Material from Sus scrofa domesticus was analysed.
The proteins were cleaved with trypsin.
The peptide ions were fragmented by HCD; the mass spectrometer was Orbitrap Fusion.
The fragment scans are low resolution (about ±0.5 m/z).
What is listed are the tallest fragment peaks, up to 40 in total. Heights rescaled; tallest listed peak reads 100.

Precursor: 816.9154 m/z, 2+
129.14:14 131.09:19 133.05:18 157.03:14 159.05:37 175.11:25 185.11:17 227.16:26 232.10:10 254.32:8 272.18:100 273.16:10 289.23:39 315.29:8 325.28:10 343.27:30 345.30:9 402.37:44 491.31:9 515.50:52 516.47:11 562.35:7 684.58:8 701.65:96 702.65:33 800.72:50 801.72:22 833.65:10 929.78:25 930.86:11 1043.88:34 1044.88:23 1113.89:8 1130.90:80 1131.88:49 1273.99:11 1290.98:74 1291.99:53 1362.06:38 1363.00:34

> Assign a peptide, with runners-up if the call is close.
1. SALAC(+57.02)SNEVWLLNR (confidence 0.99)

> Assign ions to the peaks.
b3 = 272.18, y5 = 701.65, y9 = 1130.90, y10 = 1290.98, y10 isotope = 1291.99, y4 = 515.50, y6 = 800.72, y9 isotope = 1131.88, y3 = 402.37, y2 = 289.23, y11 = 1362.06, y11 isotope = 1363.00, y8 = 1043.88, y5 isotope = 702.65, b4 = 343.27, y7 = 929.78, y1 = 175.11, y8 isotope = 1044.88, y6 isotope = 801.72, a2 = 131.09, y4 isotope = 516.47, y7 isotope = 930.86, b4-H2O = 325.28, b8 = 833.65, y5-NH3 = 684.58, b3-H2O = 254.32, a4 = 315.29, y9-NH3 = 1113.89, a6 = 562.35